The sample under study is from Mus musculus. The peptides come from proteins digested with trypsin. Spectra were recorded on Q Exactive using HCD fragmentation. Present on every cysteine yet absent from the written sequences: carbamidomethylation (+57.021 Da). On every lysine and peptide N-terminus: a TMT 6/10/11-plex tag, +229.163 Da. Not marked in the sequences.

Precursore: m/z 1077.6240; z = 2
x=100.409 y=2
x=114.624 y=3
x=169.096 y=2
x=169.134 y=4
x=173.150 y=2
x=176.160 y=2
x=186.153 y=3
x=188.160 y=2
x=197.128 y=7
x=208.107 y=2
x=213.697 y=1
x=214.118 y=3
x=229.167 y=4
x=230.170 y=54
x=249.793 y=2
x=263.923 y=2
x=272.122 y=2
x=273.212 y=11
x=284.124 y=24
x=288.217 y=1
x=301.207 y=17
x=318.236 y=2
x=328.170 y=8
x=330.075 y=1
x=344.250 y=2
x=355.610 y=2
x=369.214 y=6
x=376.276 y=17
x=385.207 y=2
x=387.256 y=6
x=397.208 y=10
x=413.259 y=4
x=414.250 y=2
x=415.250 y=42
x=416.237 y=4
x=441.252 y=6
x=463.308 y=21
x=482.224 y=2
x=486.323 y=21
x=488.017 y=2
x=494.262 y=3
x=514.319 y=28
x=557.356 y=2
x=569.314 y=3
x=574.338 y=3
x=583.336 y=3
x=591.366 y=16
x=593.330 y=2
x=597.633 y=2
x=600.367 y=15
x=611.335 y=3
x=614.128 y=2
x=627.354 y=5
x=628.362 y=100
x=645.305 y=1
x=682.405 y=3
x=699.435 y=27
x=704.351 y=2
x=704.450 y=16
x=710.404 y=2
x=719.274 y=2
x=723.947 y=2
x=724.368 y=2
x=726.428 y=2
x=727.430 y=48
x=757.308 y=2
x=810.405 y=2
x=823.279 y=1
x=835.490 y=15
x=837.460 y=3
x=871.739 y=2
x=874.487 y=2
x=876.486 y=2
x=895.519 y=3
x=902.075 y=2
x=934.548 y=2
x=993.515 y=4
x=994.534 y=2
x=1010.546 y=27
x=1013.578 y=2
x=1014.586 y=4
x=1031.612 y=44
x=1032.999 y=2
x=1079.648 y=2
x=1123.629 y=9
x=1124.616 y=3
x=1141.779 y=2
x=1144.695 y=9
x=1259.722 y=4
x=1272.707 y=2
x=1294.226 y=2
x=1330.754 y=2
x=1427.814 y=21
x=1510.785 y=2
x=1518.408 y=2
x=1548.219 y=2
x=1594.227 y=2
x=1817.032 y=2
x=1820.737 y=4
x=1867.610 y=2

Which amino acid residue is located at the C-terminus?
Lysine, i.e. K.

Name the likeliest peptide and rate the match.
1) ANVNVPADIPVMLQSK (confidence 0.99)

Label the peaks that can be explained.
169.096 [int PA]; 169.134 [int VP-CO]; 197.128 [int VP]; 214.118 [int NV]; 230.170 [cleaved tag]; 273.212 [a1]; 284.124 [int PAD]; 301.207 [b1]; 328.170 [int PVM]; 376.276 [y1]; 387.256 [a2]; 397.208 [int PADI]; 415.250 [b2]; 441.252 [int IPVM]; 463.308 [y2]; 486.323 [a3]; 494.262 [int PADIP]; 514.319 [b3]; 569.314 [int PVMLQ]; 574.338 [y3-NH3]; 591.366 [y3]; 593.330 [int PADIPV]; 600.367 [a4]; 611.335 [b4-NH3]; 628.362 [b4]; 699.435 [a5]; 704.450 [y4]; 710.404 [b5-NH3]; 727.430 [b5]; 835.490 [y5]; 895.519 [b7]; 993.515 [b8-NH3]; 994.534 [b8-NH3+i]; 1010.546 [b8]; 1014.586 [y7-NH3]; 1031.612 [y7]; 1123.629 [b9]; 1124.616 [b9+i]; 1144.695 [y8]; 1259.722 [y9]; 1330.754 [y10]; 1427.814 [y11]

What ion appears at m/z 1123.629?
The m/z 1123.629 peak is b9, meaning the first 9 residues (ANVNVPADI), charge 1+.

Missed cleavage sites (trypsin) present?
Count: 0.